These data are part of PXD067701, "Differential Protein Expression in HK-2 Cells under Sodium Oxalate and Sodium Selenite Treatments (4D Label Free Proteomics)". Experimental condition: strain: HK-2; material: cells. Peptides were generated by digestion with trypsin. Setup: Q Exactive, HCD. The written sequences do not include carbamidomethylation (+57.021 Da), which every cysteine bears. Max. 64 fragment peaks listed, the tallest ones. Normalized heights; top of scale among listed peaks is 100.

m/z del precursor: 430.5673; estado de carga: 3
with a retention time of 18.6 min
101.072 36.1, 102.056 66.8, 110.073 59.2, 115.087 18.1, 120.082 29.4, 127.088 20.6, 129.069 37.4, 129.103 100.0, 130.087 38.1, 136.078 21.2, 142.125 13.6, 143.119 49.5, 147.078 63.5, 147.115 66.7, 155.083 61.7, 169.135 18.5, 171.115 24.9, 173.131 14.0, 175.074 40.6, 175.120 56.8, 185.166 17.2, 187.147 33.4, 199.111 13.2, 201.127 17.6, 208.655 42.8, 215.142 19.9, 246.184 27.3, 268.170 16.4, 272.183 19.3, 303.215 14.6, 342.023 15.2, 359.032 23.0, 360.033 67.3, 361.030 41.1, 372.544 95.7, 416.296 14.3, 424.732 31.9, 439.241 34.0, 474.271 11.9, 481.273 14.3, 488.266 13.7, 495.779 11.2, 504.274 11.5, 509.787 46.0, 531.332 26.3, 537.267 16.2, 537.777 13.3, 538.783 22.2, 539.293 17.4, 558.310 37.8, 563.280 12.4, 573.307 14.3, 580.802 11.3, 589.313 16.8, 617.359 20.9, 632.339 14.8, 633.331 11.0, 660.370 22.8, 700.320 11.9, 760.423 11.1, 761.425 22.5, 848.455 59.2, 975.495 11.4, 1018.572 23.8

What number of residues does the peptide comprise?
12 residues long.

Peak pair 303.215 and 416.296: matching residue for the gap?
A gap of 113.081 fits leucine or isoleucine (L/I), residue mass 113.084.

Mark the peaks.
102.056 imm(E), 147.078 a(2), 175.074 b(2), 175.120 y(1), 208.655 y(3)^2+, 268.170 internal-PGL, 303.215 y(2), 372.544 y(10)^3+, 416.296 y(3), 424.732 y(7)^2+, 481.273 y(8)^2+, 509.787 y(9)^2+, 531.332 y(4), 558.310 y(10)^2+, 660.370 y(5), 761.425 y(6), 848.455 y(7), 1018.572 y(9)

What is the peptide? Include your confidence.
SSPGLSTEDLKR [very strong]